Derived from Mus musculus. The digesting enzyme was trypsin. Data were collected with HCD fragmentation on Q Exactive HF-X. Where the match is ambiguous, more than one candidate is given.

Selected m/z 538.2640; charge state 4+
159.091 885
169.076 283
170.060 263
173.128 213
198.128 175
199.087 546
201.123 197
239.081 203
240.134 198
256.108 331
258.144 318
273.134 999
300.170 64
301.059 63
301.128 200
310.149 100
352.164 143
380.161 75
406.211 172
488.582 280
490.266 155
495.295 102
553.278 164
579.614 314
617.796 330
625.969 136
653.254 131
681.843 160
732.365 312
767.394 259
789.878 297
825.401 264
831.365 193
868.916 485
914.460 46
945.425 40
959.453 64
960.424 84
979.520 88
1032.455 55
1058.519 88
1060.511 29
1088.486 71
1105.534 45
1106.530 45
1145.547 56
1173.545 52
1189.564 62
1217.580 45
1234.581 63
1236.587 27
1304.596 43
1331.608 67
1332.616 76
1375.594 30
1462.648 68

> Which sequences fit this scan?
NWLSADTKEERDLWMQK
P(correct): 0.99

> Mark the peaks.
273.134,a2
159.091,immonium W
868.916,y14++
617.796,y9++
258.144,y2-NH3
579.614,y14+++
732.365,y11++
789.878,y12++
488.582,y11+++
825.401,y13++
173.128,int LS-CO
301.128,b2
201.123,int LS
406.211,y3
553.278,y8++
681.843,y10++
625.969,b15+++
300.170,int WL
1234.581,y9
1106.530,y8 iso1
1105.534,y8

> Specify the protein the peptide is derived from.
Anillin (Anln, Q8K298), residues 1082 to 1098.

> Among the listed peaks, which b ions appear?
b2 and b15.

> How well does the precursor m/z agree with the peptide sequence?
The calculated m/z equals 538.2638; accordingly, the error equals +0.3 ppm.

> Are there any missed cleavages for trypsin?
2 missed: after K8 and R11.